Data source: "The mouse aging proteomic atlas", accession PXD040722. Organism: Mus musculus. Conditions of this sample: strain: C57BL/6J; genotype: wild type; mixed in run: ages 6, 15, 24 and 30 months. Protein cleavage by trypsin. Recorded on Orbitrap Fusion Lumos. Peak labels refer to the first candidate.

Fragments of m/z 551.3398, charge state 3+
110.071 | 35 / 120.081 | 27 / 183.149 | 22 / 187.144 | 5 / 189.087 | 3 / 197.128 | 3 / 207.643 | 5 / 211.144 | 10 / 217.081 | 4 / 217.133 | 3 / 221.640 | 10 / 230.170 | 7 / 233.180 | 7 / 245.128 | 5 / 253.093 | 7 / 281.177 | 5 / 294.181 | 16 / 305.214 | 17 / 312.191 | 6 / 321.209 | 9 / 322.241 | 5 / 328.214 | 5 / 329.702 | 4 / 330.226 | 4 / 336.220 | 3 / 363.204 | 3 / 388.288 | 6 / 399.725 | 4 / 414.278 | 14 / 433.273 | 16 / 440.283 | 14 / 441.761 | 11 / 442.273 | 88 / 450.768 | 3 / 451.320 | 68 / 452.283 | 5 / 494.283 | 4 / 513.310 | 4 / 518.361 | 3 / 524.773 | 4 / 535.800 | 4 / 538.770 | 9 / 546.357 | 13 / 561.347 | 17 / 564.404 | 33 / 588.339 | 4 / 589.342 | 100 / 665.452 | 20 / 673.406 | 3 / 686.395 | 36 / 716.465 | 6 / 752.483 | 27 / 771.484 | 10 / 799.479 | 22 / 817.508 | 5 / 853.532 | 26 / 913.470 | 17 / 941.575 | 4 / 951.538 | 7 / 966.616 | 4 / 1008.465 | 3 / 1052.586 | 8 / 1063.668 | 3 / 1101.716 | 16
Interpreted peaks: 110.071: H immonium; 120.081: F immonium; 183.149: internal PL-CO; 189.087: internal TS; 211.144: internal PL; 217.133: internal FP-CO; 221.640: b1²⁺; 245.128: internal FP; 294.181: internal PLT-H2O; 305.214: cleaved tag; 312.191: internal PLT; 414.278: a1; 441.761: b5-H2O²⁺; 442.273: b1; 450.768: b5²⁺; 451.320: y1; 494.283: b6²⁺; 535.800: b7-H2O²⁺; 561.347: a2; 564.404: y2; 589.342: b2; 665.452: y3; 686.395: b3; 752.483: y4; 771.484: a4; 799.479: b4; 853.532: y5; 966.616: y6; 1063.668: y7
Proposed peptides:
* (tmtpro)-HFPLTSTLK(tmtpro) | near certain
Modified residues: a TMTpro tag on the N-terminus and a TMTpro tag on K9
Elemental formula: C65[13C]14H128N14[15N]4O19
Monoisotopic mass: 1650.9954 Da
Explained intensity: 74%
Bonds covered: 8 of 8
Species: Mus musculus